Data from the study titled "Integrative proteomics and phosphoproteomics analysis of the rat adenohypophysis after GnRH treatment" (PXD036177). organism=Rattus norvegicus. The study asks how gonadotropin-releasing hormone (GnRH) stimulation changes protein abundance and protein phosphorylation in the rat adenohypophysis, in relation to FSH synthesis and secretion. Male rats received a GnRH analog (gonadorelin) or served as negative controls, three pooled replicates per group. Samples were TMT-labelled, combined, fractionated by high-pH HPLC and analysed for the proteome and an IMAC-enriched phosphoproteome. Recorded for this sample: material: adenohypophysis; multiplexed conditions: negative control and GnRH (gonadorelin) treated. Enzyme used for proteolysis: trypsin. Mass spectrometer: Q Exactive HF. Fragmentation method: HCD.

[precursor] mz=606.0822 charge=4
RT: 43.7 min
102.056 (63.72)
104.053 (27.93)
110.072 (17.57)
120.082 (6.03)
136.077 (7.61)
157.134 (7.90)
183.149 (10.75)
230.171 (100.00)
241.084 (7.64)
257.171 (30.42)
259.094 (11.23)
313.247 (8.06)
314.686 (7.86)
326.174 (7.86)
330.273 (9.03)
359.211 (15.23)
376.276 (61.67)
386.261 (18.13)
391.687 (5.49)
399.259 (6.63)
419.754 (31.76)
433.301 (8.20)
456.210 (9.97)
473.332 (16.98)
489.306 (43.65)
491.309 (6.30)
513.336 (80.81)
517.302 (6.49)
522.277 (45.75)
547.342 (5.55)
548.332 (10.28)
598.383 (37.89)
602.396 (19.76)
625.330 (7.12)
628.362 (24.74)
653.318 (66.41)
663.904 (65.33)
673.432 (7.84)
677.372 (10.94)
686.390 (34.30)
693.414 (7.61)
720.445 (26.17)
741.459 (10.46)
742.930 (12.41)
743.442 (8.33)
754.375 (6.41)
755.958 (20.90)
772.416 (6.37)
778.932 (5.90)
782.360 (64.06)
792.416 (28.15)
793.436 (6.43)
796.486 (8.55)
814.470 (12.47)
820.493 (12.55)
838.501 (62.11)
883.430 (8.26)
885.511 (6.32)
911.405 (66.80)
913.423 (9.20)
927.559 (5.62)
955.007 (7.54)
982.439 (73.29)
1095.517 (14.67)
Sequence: [+229.1629]-EYMEEAIMK[+229.1629]PLDHK[+229.1629]
Confidence: 90%
Mods: a TMT 6/10/11-plex tag on the N-terminus, a TMT 6/10/11-plex tag on K9 and a TMT 6/10/11-plex tag on K14
Molecular formula: C100[13C]12H180N21[15N]3O30S2
Calculated mass: 2420.3052 Da
Precursor mass error: -2.3 ppm
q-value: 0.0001
Source protein: 6-pyruvoyl tetrahydrobiopterin synthase (Pts, P27213)
Protein's organism: Rattus norvegicus
Fragment assignments: y1 at 376.276; y2 at 513.336; y2 2+ at 257.171; y3 at 628.362; y3 2+ at 314.686; y5 at 838.501; y5 2+ at 419.754; y6 2+ at 598.383; y6 3+ at 399.259; y7 2+ at 663.904; y8 2+ at 720.445; y9 2+ at 755.958; b1 at 359.211; b2 at 522.277; b3 at 653.318; b4 at 782.360; b5 at 911.405; b6 at 982.439; b7 at 1095.517; b9 2+ at 792.416; internal EE-H2O at 241.084; internal EE at 259.094; internal PLD at 326.174; internal MK[+229.1629] at 489.306; internal AIMK[+229.1629] at 673.432; imm(E) at 102.056; imm(M) at 104.053; imm(H) at 110.072; imm(Y) at 136.077; whole tag at 230.171